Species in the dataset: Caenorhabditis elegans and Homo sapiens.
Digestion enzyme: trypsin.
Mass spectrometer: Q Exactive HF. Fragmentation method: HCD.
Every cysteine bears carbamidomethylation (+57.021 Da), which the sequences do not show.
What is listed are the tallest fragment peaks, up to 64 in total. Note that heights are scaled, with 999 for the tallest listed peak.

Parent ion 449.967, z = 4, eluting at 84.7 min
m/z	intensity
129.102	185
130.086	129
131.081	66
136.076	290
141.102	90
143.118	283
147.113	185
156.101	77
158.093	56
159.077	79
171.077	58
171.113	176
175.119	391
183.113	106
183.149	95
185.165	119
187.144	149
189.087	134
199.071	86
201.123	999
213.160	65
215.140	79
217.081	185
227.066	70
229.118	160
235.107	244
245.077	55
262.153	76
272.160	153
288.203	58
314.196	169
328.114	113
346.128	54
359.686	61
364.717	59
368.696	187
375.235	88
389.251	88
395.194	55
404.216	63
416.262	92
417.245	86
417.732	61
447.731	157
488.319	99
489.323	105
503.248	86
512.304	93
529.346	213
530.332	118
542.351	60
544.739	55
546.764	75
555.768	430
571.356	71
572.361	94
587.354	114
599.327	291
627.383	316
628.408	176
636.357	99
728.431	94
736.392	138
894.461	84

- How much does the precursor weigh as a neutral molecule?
  1795.839 Da, which is the difference m/z − 1.00728 multiplied by 4.

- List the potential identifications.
  1) DIEDTISESAHSHLSR [99%]

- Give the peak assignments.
  y1-NH3 (158.093) | y1 (175.119) | a2 (201.123) | b2 (229.118) | y2 (262.153) | int(EDT-H2O) (328.114) | int(EDT) (346.128) | y6-H2O(2+) (359.686) | y6(2+) (368.696) | y3 (375.235) | y7(2+) (404.216) | y8(2+) (447.731) | y9-H2O(2+) (503.248) | y10-H2O(2+) (546.764) | y10(2+) (555.768) | y5 (599.327) | y6 (736.392) | y8 (894.461)

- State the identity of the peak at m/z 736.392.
  The peak at m/z 736.392 is assigned to y6, which represents the last 6 residues (HSHLSR), charge 1+.

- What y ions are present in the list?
  y1, y2, y3, y5, y6, y7, y8 and y10.

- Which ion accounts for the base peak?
  The annotation at m/z 201.123 is a2, which stands for the first 2 residues (DI), charge 1+, minus CO.

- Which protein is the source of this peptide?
  ABC-type xenobiotic transporter (pgp-2, A0A0K3AQN5, Caenorhabditis elegans), residues 648 to 663.